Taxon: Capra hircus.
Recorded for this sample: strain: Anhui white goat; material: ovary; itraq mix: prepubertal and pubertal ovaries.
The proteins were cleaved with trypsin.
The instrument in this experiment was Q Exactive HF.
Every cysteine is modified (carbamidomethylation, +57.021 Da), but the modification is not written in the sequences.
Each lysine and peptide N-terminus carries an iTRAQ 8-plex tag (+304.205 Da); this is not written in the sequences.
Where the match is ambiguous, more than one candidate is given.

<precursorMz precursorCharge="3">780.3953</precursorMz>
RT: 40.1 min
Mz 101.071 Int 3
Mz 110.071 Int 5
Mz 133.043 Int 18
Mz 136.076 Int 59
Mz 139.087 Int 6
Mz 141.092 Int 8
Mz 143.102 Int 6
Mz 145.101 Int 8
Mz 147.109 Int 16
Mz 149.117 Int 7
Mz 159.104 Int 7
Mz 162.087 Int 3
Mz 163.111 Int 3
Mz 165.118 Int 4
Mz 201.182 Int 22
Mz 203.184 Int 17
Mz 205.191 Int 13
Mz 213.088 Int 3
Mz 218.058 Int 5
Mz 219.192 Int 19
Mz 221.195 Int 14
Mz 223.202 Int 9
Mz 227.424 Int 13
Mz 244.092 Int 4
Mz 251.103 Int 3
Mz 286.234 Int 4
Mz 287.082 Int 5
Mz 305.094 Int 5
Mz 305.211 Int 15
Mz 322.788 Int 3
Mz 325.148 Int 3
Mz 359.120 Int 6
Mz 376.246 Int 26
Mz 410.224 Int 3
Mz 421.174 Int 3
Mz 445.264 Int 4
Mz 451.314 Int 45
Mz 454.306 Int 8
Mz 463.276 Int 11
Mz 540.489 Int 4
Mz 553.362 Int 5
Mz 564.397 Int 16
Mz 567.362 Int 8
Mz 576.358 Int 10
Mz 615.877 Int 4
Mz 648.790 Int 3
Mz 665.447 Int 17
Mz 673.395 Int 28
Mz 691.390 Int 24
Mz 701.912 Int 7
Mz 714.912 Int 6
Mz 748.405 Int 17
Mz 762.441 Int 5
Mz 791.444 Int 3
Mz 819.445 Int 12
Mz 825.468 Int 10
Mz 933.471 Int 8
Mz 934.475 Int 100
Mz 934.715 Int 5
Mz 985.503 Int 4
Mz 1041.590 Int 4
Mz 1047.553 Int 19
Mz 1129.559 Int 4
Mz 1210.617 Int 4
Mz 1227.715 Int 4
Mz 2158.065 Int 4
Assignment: ASLN[+0.9840]GADIYSGCCTLK
Match confidence: 0.99
Formula: C85[13C]14H163N25[15N]2O33S2 | Precursor error: -5.0 ppm | Matched intensity: 57% | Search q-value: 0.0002 | Neutral mass: 2338.164 Da | Stretches of unproven order: S10-G11
Peaks accounted for: 133.043 (C(cam) immonium), 136.076 (Y immonium), 218.058 (GC internal), 244.092 (N[+0.9840]GA internal), 251.103 (YS internal), 305.211 (cleaved tag), 376.246 (b1), 445.264 (b2-H2O), 451.314 (y1), 463.276 (b2), 564.397 (y2), 576.358 (b3), 665.447 (y3), 691.390 (b4), 748.405 (b5), 791.444 (a6), 819.445 (b6), 825.468 (y4), 934.475 (b7), 985.503 (y5), 1047.553 (b8), 1129.559 (y7), 1210.617 (b9)